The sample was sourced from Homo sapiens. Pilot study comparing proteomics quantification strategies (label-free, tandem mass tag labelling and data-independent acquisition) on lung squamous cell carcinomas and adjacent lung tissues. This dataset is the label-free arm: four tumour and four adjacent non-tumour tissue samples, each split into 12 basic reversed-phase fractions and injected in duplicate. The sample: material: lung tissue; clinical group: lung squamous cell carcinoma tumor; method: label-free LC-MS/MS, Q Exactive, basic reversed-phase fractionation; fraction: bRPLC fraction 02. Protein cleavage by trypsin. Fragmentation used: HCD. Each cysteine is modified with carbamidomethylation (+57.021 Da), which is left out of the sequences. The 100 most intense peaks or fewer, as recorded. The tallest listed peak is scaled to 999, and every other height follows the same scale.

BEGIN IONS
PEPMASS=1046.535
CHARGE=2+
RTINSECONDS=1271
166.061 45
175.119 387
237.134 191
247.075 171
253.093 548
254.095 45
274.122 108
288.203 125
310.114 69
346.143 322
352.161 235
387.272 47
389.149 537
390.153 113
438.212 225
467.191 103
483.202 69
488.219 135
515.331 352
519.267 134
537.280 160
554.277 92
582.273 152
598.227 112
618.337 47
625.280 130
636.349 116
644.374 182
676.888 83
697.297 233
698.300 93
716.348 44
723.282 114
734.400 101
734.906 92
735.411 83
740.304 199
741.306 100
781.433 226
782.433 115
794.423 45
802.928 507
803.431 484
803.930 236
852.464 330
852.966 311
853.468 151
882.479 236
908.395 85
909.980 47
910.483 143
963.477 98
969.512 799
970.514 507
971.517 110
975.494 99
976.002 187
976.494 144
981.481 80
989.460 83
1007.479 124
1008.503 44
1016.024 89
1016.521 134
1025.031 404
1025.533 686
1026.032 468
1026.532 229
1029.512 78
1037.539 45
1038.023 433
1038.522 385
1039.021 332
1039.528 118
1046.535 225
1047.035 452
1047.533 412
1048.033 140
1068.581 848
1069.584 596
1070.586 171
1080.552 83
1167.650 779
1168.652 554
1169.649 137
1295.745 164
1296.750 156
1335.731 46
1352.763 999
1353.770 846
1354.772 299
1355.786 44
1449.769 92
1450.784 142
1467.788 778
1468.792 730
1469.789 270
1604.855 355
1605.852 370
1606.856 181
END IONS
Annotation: 175.119 y1; 288.203 y2; 387.272 y3; 515.331 y4; 644.374 y5; 781.433 y6; 882.479 y7; 969.512 y8; 1068.581 y9; 1167.650 y10; 1295.745 y11; 1352.763 y12; 676.888 y12(2+); 1467.788 y13; 734.400 y13(2+); 1604.855 y14; 802.928 y14(2+); 852.464 y15(2+); 909.980 y16(2+); 975.494 y17(2+); 274.122 b2; 389.149 b3; 488.219 b4; 625.280 b5; 740.304 b6; 1335.731 y12-NH3; 794.423 y14-NH3(2+); 908.395 b8-NH3; 1037.539 precursor-H2O(2+); 1038.023 precursor-NH3(2+); 1046.535 precursor(2+); 237.134 internal-VH; 247.075 internal-MD; 253.093 internal-HD; 310.114 internal-HDG; 346.143 internal-MDV; 352.161 internal-DVH; 438.212 internal-HDGK; 467.191 internal-DVHD; 483.202 internal-MDVH; 254.095 internal-HD iso1; 390.153 b3 iso1; 734.906 y13(2+) iso1; 735.411 y13(2+) iso2; 741.306 b6 iso1; 782.433 y6 iso1; 803.431 y14(2+) iso1; 803.930 y14(2+) iso2; 852.966 y15(2+) iso1; 853.468 y15(2+) iso2; 970.514 y8 iso1; 971.517 y8 iso2; 976.002 y17(2+) iso1; 1038.522 precursor-NH3(2+) iso1; 1039.021 precursor-NH3(2+) iso2; 1039.528 precursor-NH3(2+) iso3; 1047.035 precursor(2+) iso1; 1047.533 precursor(2+) iso2; 1048.033 precursor(2+) iso3; 1069.584 y9 iso1; 1070.586 y9 iso2; 1168.652 y10 iso1; 1169.649 y10 iso2; 1296.750 y11 iso1; 1353.770 y12 iso1; 1354.772 y12 iso2; 1355.786 y12 iso3; 1468.792 y13 iso1; 1469.789 y13 iso2; 1605.852 y14 iso1; 1606.856 y14 iso2
Top hit: [+43.0058]-VMDVHDGKVVSTHEQVLR
Assignment confidence: 0.99
Alternatives: n/a
Modified residues: carbamylation on the N-terminus
Chemical formula: C88H146N28O29S
Monoisotopic mass: 2091.0531 Da
Protein: Keratin, type I cytoskeletal 14 (KRT14, P02533)
Observed mass: 2091.055 Da